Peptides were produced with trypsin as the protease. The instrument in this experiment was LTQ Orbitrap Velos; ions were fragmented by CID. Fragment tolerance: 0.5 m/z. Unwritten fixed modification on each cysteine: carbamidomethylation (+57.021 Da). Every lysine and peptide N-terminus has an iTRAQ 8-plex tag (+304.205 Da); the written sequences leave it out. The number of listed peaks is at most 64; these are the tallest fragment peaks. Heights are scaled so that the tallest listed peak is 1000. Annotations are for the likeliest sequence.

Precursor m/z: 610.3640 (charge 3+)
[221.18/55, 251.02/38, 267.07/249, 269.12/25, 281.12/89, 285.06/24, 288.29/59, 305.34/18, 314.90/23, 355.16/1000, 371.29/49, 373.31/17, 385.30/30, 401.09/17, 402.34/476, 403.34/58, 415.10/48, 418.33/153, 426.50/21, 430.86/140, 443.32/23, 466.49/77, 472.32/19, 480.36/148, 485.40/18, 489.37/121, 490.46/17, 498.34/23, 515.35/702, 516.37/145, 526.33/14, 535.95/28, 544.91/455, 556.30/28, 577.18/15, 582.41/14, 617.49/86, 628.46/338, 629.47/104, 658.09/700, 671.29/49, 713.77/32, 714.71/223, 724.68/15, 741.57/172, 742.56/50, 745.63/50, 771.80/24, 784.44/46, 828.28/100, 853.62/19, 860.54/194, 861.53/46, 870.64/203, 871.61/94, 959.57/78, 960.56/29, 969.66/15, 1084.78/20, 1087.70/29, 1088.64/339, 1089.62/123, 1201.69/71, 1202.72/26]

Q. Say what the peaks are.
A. y2 288.29, y5^2 314.90, y6^2 371.29, y3-NH3 385.30, y3 402.34, y3+i 403.34, b1 418.33, b5^2 430.86, b6^2 480.36, b2 489.37, b2+i 490.46, y4-NH3 498.34, y4 515.35, y4+i 516.37, b7-H2O^2 535.95, b7^2 544.91, b3 617.49, y5 628.46, y5+i 629.47, b9^2 658.09, b10^2 714.71, y6 741.57, y6+i 742.56, b4 745.63, b12^2 828.28, b5 860.54, b5+i 861.53, y7 870.64, y7+i 871.61, b6 959.57, b6+i 960.56, y8 969.66, y9 1084.78, b7 1088.64, b7+i 1089.62, b8 1201.69, b8+i 1202.72

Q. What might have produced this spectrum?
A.
- LAQQDVEILLNLR	very high

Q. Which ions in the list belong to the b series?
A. b1, b2, b3, b4, b5, b6, b7, b8, b9, b10 and b12.